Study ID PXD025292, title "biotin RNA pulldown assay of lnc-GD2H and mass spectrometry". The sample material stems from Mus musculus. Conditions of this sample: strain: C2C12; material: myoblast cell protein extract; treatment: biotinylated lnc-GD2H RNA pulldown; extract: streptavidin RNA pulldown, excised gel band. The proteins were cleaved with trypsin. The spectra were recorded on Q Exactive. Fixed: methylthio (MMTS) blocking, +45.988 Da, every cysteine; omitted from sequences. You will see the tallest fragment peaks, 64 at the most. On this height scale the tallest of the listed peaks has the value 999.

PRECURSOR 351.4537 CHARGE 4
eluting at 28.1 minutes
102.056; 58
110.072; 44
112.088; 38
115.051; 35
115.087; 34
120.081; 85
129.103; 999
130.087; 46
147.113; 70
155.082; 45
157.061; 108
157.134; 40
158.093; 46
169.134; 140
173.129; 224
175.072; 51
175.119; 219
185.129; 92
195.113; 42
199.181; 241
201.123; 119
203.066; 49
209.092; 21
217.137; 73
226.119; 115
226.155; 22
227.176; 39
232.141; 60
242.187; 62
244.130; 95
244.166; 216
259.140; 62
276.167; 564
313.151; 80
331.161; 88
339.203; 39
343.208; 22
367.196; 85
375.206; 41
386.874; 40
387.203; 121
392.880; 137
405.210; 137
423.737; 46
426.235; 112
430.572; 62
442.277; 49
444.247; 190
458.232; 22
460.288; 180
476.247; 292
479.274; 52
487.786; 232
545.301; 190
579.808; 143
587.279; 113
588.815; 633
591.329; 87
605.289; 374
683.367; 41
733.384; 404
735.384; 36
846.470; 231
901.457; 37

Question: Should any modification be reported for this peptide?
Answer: None.

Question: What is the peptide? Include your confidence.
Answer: LLSDKLKEAETR
How sure: very strong, 99%

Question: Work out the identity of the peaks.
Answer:
E immonium 102.056
R-NH3 immonium 112.088
y1-NH3 158.093
int LS-CO 173.129
int SD-CO 175.072
y1 175.119
a2 199.181
int LS 201.123
int SD 203.066
b2 227.176
int KL 242.187
int DK 244.130
y2-NH3 259.140
y2 276.167
int SDK-H2O 313.151
int SDK 331.161
y6++ 367.196
y3-H2O 387.203
y10+++ 392.880
y3 405.210
y7++ 423.737
y11+++ 430.572
int LSDK 444.247
y4-H2O 458.232
y4 476.247
y8-NH3++ 479.274
y8++ 487.786
y9++ 545.301
y10-H2O++ 579.808
y5-H2O 587.279
y10++ 588.815
y5 605.289
y6 733.384
y7 846.470

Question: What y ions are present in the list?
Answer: y1, y2, y3, y4, y5, y6, y7, y8, y9, y10 and y11.